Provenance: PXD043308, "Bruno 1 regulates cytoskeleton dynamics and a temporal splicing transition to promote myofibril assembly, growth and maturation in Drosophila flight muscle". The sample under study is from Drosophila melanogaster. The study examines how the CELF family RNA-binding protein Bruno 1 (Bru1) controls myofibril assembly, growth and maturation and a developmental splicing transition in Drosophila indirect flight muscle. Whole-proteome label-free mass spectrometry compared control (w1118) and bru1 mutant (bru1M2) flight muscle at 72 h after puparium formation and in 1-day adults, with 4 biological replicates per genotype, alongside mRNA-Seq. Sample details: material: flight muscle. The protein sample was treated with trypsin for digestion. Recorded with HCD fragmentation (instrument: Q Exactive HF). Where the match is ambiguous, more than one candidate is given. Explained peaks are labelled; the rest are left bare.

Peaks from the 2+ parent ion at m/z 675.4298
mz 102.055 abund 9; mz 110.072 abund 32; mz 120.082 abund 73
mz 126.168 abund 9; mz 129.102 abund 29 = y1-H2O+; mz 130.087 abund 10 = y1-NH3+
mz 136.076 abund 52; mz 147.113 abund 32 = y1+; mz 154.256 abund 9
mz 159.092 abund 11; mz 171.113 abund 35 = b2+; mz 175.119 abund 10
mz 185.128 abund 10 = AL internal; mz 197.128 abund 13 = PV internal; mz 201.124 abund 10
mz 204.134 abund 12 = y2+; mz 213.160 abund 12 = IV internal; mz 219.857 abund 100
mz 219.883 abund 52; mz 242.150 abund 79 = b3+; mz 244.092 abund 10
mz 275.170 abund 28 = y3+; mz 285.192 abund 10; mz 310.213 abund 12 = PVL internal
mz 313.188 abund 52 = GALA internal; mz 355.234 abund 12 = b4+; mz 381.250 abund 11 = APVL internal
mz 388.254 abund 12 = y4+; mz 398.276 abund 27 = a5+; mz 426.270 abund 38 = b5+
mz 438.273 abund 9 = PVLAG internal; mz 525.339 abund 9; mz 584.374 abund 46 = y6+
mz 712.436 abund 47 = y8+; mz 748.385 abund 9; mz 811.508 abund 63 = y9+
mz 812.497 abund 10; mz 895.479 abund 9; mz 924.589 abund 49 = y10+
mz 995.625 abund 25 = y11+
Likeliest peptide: LGALAIVGAPVLAGK
Certainty: 99%
PTMs: none
Chemical formula: C63H112N16O16
Error: +0.6 ppm
Bonds covered: 11 of 14
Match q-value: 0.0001
Protein match: Short stop, isoform H (shot, A1Z9J3)
Protein's organism: Drosophila melanogaster
Precursor neutral mass: 1348.845 Da